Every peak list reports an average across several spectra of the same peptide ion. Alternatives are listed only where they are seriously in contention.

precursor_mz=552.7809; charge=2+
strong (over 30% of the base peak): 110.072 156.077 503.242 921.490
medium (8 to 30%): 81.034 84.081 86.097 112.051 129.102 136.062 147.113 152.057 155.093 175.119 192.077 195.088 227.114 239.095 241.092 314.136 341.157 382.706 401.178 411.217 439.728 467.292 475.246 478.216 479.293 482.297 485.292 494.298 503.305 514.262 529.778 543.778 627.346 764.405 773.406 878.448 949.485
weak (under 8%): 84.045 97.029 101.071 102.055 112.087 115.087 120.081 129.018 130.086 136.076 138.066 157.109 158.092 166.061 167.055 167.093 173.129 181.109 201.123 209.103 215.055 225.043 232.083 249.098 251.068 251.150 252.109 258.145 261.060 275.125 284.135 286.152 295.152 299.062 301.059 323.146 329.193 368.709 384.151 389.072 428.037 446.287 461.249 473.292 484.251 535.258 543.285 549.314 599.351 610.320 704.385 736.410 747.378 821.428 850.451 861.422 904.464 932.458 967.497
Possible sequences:
* REDLLHGGAH (very high, 99%)
Modified residues: none
Elemental formula: C46H73N17O15
Theoretical neutral mass: 1103.5472 Da
Share of listed intensity explained: 52%
Organism: Escherichia coli
What each peak is:
m/z 110.07: immonium H
m/z 156.08: y1
m/z 921.49: a9
m/z 439.73: b8++
m/z 341.16: y4
m/z 949.49: b9
m/z 401.18: b3
m/z 627.35: b5
m/z 764.41: b6
m/z 86.10: immonium L/I
m/z 543.78: prec-H2O++
m/z 475.25: b9++
m/z 227.11: y2
m/z 411.22: b7++
m/z 878.45: b8
m/z 195.09: internal-HG
m/z 478.22: y5
m/z 514.26: b4
m/z 382.71: b6++
m/z 736.41: a6
m/z 284.14: y3
m/z 323.15: y4-H2O
m/z 599.35: a5
m/z 209.10: y2-H2O
m/z 112.09: immonium R-NH3
m/z 821.43: b7
m/z 167.09: internal-HG-CO
m/z 252.11: internal-HGG
m/z 850.45: a8
m/z 384.15: b3-NH3
m/z 251.15: internal-LH
m/z 84.05: immonium E-H2O
m/z 932.46: b9-NH3
m/z 704.39: y7
m/z 102.06: immonium E
m/z 610.32: b5-NH3
m/z 286.15: b2
m/z 138.07: y1-H2O
m/z 861.42: b8-NH3
m/z 747.38: b6-NH3

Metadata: The sample material stems from Escherichia coli. The method of fragmentation was HCD.